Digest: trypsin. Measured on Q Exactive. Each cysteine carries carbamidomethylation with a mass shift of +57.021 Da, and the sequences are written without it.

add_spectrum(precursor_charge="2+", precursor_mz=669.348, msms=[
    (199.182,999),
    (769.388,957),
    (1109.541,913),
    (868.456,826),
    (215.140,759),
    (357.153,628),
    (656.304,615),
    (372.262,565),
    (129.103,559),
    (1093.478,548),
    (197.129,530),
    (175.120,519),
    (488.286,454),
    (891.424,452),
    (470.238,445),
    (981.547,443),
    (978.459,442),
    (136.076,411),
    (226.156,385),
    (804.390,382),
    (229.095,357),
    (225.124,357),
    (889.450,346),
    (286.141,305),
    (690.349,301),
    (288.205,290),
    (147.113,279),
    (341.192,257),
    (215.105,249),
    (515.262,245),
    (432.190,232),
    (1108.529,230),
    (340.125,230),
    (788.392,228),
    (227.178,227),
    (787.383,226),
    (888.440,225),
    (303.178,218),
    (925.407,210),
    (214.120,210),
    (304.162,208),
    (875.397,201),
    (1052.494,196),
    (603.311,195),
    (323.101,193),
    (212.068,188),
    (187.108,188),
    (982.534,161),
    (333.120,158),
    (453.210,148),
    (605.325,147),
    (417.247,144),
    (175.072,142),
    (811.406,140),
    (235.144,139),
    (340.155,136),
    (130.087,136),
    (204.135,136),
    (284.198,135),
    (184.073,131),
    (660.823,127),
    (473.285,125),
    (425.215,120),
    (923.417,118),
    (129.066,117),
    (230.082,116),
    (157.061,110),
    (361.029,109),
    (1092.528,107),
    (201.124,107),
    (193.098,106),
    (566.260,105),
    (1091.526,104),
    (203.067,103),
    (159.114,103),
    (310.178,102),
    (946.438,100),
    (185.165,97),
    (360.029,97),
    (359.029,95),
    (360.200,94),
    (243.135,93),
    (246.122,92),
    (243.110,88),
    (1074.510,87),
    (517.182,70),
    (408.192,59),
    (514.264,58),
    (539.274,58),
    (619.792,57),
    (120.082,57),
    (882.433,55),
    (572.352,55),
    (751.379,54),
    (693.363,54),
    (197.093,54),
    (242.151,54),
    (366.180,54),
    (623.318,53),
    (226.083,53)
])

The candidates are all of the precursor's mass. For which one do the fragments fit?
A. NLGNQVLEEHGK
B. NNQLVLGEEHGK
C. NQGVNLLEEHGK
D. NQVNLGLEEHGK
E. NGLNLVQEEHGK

It's B: NNQLVLGEEHGK. Count the b and y ions that match: 5 for A, 10 for B, 6 for C, 7 for D and 5 for E.

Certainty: very strong, 99%
Annotated peaks:
147.113: y1
204.135: y2
341.192: y3
656.304: y6
769.388: y7
981.547: y9
229.095: b2
357.153: b3
470.238: b4
868.456: b8
129.103: y1-18
130.087: y1-17
187.108: y2-17
751.379: y7-18
212.068: b2-17
340.125: b3-17
453.210: b4-17